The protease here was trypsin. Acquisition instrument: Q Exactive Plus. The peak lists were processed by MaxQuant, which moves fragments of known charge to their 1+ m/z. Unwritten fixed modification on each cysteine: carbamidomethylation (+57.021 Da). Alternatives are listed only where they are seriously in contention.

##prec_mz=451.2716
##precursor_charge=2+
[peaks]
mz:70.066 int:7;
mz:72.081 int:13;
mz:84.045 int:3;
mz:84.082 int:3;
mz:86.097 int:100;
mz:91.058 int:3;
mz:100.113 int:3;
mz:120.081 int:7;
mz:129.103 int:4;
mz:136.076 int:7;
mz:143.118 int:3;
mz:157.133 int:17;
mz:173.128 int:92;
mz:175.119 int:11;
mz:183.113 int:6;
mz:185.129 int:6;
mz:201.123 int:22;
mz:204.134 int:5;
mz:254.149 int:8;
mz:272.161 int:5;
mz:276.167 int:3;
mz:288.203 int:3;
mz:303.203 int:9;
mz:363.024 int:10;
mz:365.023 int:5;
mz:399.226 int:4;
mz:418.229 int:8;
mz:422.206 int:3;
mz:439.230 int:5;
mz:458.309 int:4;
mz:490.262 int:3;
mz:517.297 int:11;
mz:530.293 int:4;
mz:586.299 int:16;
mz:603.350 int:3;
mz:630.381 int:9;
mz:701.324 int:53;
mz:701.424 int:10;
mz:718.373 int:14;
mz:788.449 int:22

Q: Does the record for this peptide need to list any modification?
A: Nope.

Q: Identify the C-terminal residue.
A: Lysine (K)

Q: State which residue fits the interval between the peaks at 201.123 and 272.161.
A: The difference is 71.038, which corresponds to alanine (A), residue mass 71.037.

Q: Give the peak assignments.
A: 204.134 y2 +GK, 303.203 y3 +V, 418.229 y4 +D, 517.297 y5 +V, 630.381 y6 +L, 701.424 y7 +A, 788.449 y8 +S, 201.123 b2 +LS, 272.161 b3 +A, 129.103 y1-18, 183.113 b2-18, 254.149 b3-18, 173.128 a2, 157.133 internal-AL-28, 185.129 internal-AL, 399.226 internal-ALVD, 72.081 immonium V, 84.082 immonium K-17, 86.097 immonium L/I

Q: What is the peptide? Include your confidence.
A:
* LSALVDVGK, probability 99%

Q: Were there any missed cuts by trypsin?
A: Missed cleavages: none.

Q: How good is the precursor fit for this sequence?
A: The mass error is +0.7 ppm, as the calculated m/z is 451.2713.